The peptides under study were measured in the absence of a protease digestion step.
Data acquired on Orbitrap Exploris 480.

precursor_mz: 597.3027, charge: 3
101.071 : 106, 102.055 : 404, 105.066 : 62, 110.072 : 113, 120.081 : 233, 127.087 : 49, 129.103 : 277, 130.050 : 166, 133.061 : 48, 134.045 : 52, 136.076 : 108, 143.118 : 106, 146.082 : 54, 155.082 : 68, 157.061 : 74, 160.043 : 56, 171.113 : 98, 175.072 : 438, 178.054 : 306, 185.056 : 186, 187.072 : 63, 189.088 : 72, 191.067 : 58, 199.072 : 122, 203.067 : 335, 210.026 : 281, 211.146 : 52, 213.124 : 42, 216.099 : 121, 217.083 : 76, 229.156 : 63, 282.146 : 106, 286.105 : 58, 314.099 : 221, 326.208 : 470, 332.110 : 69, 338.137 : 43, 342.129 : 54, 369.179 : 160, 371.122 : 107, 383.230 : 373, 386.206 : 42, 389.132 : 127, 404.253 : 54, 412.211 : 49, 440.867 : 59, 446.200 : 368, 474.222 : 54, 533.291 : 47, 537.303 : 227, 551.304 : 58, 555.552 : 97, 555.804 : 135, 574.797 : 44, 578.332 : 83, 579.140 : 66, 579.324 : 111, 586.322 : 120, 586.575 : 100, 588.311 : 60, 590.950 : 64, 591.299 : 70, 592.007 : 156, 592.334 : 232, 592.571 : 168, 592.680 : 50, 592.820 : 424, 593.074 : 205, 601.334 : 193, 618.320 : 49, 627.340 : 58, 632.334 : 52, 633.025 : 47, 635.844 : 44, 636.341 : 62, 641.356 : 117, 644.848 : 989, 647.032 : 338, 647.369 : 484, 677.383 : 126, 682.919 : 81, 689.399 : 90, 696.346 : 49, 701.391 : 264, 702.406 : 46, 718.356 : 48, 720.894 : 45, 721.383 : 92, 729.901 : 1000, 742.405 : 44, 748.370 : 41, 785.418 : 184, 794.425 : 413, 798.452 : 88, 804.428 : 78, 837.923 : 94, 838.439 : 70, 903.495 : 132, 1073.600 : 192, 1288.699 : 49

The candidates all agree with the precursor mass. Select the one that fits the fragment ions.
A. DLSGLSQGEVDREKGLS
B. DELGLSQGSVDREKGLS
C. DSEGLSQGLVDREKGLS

The answer is C. Matching b and y ions: 6 for A, 7 for B and 16 for C.

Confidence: 99%
Fragment assignments: {"404.253": "y4", "533.291": "y5", "689.399": "y6", "804.428": "y7", "903.495": "y8", "1073.600": "y10", "537.303": "y10^2", "601.334": "y11^2", "1288.699": "y12", "644.848": "y12^2", "701.391": "y13^2", "729.901": "y14^2", "794.425": "y15^2", "203.067": "b2", "332.110": "b3", "389.132": "b4", "592.334": "y11-H2O^2", "592.820": "y11-NH3^2", "635.844": "y12-H2O^2", "636.341": "y12-NH3^2", "720.894": "y14-H2O^2", "721.383": "y14-NH3^2", "785.418": "y15-H2O^2", "185.056": "b2-H2O", "314.099": "b3-H2O", "371.122": "b4-H2O", "175.072": "a2", "591.299": "precursor-H2O^3", "143.118": "int(GL-CO)", "171.113": "int(GL)", "187.072": "int(EG)", "189.088": "int(SE-CO)", "199.072": "int(SE-H2O)", "216.099": "int(SQ)", "217.083": "int(SE)", "386.206": "int(GLSQ)", "101.071": "imm(Q)", "102.055": "imm(E)"}